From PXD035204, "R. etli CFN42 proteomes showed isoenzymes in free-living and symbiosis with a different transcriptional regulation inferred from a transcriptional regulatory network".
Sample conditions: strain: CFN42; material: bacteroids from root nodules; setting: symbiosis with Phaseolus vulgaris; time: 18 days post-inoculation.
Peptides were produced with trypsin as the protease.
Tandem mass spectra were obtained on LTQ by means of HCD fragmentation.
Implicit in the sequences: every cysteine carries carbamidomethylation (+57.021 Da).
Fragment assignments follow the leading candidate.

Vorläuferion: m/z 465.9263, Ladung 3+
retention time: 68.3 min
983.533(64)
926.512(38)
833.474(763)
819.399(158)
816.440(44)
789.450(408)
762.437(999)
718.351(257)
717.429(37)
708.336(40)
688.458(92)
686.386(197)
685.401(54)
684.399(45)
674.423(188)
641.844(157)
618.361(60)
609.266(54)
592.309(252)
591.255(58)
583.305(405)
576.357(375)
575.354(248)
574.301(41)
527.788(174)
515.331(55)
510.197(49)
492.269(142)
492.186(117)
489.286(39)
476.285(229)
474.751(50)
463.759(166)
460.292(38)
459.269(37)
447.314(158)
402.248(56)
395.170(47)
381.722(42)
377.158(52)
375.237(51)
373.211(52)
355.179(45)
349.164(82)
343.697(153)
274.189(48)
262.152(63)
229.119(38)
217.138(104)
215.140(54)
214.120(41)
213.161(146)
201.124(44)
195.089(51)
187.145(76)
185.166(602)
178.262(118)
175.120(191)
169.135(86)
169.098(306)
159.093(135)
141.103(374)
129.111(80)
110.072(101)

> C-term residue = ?
It is arginine (R).

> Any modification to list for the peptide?
No modifications to list.

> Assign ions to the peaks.
110.072 immonium H, 175.120 y1, 185.166 a2, 213.161 b2, 262.152 y2, 375.237 y3, 395.170 internal-EAGH, 463.759 y8(2+), 476.285 y4, 492.269 y9(2+), 527.788 y10(2+), 575.354 y5, 583.305 y11-18(2+), 592.309 y11(2+), 641.844 y12(2+), 674.423 y6, 789.450 y7, 926.512 y8, 983.533 y9

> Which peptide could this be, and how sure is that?
LVEAGHDVVTISR [99%]

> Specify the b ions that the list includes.
b2.